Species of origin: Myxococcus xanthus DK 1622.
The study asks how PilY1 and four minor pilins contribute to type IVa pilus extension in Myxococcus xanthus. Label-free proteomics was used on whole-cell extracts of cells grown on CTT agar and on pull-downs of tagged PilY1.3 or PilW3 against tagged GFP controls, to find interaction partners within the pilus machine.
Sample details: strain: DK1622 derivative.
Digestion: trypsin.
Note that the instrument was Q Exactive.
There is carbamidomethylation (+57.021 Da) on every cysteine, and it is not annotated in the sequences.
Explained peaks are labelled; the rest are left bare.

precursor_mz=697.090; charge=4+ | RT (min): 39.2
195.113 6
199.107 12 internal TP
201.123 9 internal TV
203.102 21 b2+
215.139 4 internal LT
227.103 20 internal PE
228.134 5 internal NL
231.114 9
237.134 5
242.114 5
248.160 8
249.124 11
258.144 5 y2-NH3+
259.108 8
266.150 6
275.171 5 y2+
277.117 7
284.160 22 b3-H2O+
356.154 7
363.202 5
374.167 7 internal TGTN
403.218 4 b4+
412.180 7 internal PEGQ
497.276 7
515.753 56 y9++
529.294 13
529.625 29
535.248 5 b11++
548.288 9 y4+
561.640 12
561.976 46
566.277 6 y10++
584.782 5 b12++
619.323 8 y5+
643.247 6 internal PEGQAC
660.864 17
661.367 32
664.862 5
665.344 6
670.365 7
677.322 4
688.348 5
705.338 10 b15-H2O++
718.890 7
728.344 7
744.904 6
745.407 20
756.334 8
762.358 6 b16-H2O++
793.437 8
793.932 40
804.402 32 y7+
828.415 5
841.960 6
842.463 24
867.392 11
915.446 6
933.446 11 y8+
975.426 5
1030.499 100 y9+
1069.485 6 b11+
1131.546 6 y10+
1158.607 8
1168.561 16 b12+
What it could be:
#1 TTVTEQGGSHAVTGTNLTPEGQACIQK 0.50
#2 TTVTDQGASHAVTGTNLTPEGQACIQK 0.40